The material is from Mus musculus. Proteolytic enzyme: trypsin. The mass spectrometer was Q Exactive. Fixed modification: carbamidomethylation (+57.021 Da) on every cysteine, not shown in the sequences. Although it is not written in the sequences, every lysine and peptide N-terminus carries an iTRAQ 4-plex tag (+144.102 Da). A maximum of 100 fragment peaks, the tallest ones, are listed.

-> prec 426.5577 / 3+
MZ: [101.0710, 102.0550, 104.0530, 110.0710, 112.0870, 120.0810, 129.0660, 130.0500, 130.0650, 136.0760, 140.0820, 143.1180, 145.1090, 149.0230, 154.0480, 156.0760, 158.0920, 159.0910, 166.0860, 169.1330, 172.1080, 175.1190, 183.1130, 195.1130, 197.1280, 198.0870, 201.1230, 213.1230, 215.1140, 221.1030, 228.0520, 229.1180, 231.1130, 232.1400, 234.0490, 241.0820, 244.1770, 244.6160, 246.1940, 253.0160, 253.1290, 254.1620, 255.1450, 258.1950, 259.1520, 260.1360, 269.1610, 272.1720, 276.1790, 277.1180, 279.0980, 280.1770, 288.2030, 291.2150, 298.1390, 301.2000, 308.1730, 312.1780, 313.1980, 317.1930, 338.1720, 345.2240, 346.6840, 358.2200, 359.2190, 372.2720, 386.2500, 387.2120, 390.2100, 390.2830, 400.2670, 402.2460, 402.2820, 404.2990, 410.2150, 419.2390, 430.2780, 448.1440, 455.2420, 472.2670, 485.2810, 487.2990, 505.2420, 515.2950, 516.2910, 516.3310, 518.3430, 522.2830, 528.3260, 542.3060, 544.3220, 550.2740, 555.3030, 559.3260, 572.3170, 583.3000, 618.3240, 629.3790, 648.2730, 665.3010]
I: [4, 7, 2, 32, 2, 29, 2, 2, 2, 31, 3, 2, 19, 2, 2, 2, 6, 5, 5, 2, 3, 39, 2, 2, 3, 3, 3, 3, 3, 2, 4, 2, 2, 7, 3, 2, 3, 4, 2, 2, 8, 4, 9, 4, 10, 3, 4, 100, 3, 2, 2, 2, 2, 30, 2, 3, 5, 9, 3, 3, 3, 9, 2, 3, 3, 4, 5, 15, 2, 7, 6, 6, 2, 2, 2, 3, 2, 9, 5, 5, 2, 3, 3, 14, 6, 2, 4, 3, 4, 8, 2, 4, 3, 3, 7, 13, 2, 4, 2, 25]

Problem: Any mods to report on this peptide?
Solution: No.

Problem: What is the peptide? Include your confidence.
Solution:
1. NQYDILDPR - 95%

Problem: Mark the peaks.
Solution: 272.17 -> y2, 175.12 -> y1, 136.08 -> immonium Y, 665.30 -> b4, 145.11 -> tag ion, 387.21 -> b2, 259.15 -> b1, 255.15 -> y2-NH3, 158.09 -> y1-NH3, 550.27 -> b3, 101.07 -> immonium Q, 254.16 -> y2-H2O, 522.28 -> a3, 359.22 -> a2, 112.09 -> immonium R-NH3, 648.27 -> b4-NH3

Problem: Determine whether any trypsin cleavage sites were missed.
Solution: It has none.

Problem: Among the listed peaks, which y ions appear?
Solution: y1 and y2.